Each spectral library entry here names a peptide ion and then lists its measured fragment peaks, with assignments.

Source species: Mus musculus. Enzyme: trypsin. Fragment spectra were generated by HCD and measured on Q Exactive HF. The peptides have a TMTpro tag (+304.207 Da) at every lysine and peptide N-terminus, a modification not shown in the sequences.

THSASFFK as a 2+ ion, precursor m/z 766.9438
110.072:43% "Imm-H"
175.157:9%
225.099:15% "int. HS"
230.171:56%
232.178:9%
233.181:14%
246.156:11%
248.194:10%
305.215:61% "intact tag"
355.996:33%
362.236:9%
378.269:29% "a1"
388.252:9%
388.288:11%
406.263:84% "b1"
451.321:100% "y1"
515.330:12% "a2"
543.323:64% "b2"
559.346:34%
564.315:10% "y7^2+"
598.391:88% "y2"
602.360:30% "a3"
612.345:31% "b3-H2O"
630.354:67% "b3"
673.399:15% "a4"
676.408:10%
676.907:11%
683.382:18% "b4-H2O"
687.410:15%
687.910:55%
691.411:29%
695.445:9%
700.409:28%
701.391:54% "b4"
717.926:24%
718.428:40%
745.460:38% "y3"
760.430:16% "a5"
770.415:32% "b5-H2O"
788.425:87% "b5"
832.494:66% "y4"
841.490:9%
889.486:11%
903.529:17% "y5"
907.497:15% "a6"
917.483:32% "b6-H2O"
927.442:10%
935.495:35% "b6"
957.544:11%
972.552:9% "y6-H2O"
990.561:84% "y6"
1082.566:58% "b7"
1127.617:45% "y7"
1205.669:9%
1228.669:15%
1303.711:11%
1353.725:12%
1370.745:13%
1371.745:65%
1375.748:62%
1378.756:50%
1396.903:18%
1397.895:30%
1424.006:17%
Conf.: 99%

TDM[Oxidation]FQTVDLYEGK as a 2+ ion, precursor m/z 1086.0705
136.076:6% "Imm-Y"
180.042:5%
230.171:52%
233.181:16%
276.217:6%
305.215:34% "intact tag"
354.734:5%
354.746:5%
361.802:4%
388.289:16%
394.091:4%
406.263:28% "b1"
451.322:51% "y1"
493.296:33% "a2"
508.344:91% "y2"
515.211:6%
521.291:100% "b2"
564.407:15%
604.329:24% "b3-CH4SO"
619.377:5% "y3-H2O"
635.444:15%
637.279:6%
637.388:51% "y3"
668.328:15% "b3"
697.388:42%
706.482:7%
723.404:17%
746.403:4%
751.398:19% "b4-CH4SO"
766.414:4%
768.424:13%
787.403:14%
794.410:24%
800.451:42% "y4"
810.401:14%
851.466:6%
879.458:35% "b5-CH4SO"
913.536:37% "y5"
943.457:15% "b5"
962.494:8%
980.506:22% "b6-CH4SO"
1027.497:4%
1028.560:26% "y6"
1035.548:7%
1038.999:4%
1044.505:5% "b6"
1051.578:6%
1054.068:22% "precursor-CH4SO^2+"
1061.562:13%
1079.576:17% "b7-CH4SO"
1127.631:25% "y7"
1143.581:4% "b7"
1176.587:6%
1194.605:57% "b8-CH4SO"
1228.676:18% "y8"
1234.327:4%
1258.598:6% "b8"
1282.688:7%
1307.685:8% "b9-CH4SO"
1418.958:14%
1933.982:5%
1945.994:6%
1950.998:16%
2058.014:5%
Conf.: 99%

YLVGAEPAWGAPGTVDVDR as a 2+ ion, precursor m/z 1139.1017
105.288:3%
158.093:4% "y1-NH3"
175.120:60% "y1"
180.048:3%
230.171:21%
233.181:3%
273.120:3% "y2-NH3"
290.147:4% "y2"
304.232:3%
305.215:20% "intact tag"
311.172:3%
314.410:3%
315.146:3% "int. AWG"
354.703:5%
354.715:5%
358.894:3%
389.216:54% "y3"
406.211:4%
440.284:43% "a1"
452.216:6%
467.278:5%
468.280:100% "b1"
470.226:14% "int. PGTVD"
475.389:3%
483.237:3% "int. PAWGA"
487.216:5% "y4-NH3"
504.244:4% "y4"
553.370:6% "a2"
581.365:82% "b2"
652.439:12% "a3"
680.434:48% "b3"
684.323:11%
693.905:3%
697.241:3%
701.236:3%
737.456:33% "b4"
761.382:5% "y7"
780.498:5% "a5"
798.403:6%
808.493:18% "b5"
841.410:6% "y8-NH3"
858.436:39% "y8"
909.542:4% "a6"
929.473:10% "y9"
937.538:39% "b6"
986.493:15% "y10"
1013.156:3%
1172.573:12% "y11"
1244.610:3%
1296.637:4%
1323.655:4%
1340.666:69% "y13"
1418.881:6%
1469.704:15% "y14"
1540.747:5% "y15"
1597.769:22% "y16"
1693.770:4%
1696.829:16% "y17"
1809.918:6% "y18"
2104.054:4%
2116.047:5%
2120.062:5%
2121.058:11%
2122.068:16%
Conf.: 99%

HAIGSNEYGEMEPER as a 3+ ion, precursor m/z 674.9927
102.056:10% "Imm-E"
112.088:5% "Imm-R-NH3"
114.129:65%
136.076:29% "Imm-Y"
157.134:5%
175.120:45% "y1"
199.109:5% "int. EP-CO"
207.644:21%
221.641:72% "b1^2+"
227.104:10% "int. EP"
243.163:11%
244.094:4% "int. NE"
244.131:5%
248.086:11%
248.195:4%
257.160:37% "b2^2+"
299.704:28%
302.833:6%
305.216:14% "intact tag"
313.702:11% "b3^2+"
321.211:14%
336.120:5%
341.183:5%
342.213:15% "b4^2+"
350.137:4% "int. EYG"
355.666:5%
366.179:5%
371.732:5%
376.725:21% "b5-H2O^2+"
384.189:45% "y3-NH3"
385.730:12% "b5^2+"
401.216:62% "y3"
414.280:18% "a1"
428.754:14%
433.746:18% "b6-H2O^2+"
439.221:4%
442.275:83% "b1"
442.751:22% "b6^2+"
451.322:18%
507.272:20% "b7^2+"
512.249:10% "y4-H2O"
512.310:4%
513.313:100% "b2"
522.361:6%
530.260:18% "y4"
598.403:4% "a3"
626.402:21% "b3"
635.390:18%
661.301:39% "y5"
683.421:12% "b4"
728.409:6%
737.452:14%
752.443:6% "b5-H2O"
790.344:5% "y6"
847.366:74% "y7"
1010.430:51% "y8"
1095.634:5%
1121.461:15% "y9-H2O"
1139.470:13% "y9"
1236.487:4% "y10-NH3"
1340.543:4% "y11"
1380.542:5% "y12-NH3"
1397.572:17% "y12"
1422.642:8%
Conf.: 99%

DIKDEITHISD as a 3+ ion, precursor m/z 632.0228
105.284:2%
110.072:100% "Imm-H"
118.855:2%
169.099:2%
170.117:2%
171.536:2%
179.081:2%
179.139:2%
179.347:2%
183.714:2%
186.093:2%
186.466:2%
220.546:2%
221.078:4% "y2"
223.156:4% "int. HI-CO"
239.115:9% "int. TH"
246.228:2%
251.152:5% "int. HI"
260.901:2%
264.989:2%
265.101:2%
302.822:8%
355.231:11%
420.244:14% "b1"
441.250:3%
462.962:3%
483.321:3% "b3^2+"
493.832:8%
500.637:3%
533.328:3% "b2"
537.959:3%
540.835:26% "b4^2+"
604.857:5%
605.356:50% "b5^2+"
615.326:3%
647.902:8%
652.043:3%
655.031:3%
661.899:39% "b6^2+"
690.406:15%
702.917:3%
703.419:27% "b7-H2O^2+"
712.423:31% "b7^2+"
769.873:2%
833.050:3%
842.953:2%
937.906:3%
1054.589:3%
1122.097:3%
1146.745:2%
1199.824:3%
1378.636:3%
1420.954:9%
1445.651:3%
1601.150:3%
1852.421:3%
Conf.: 99%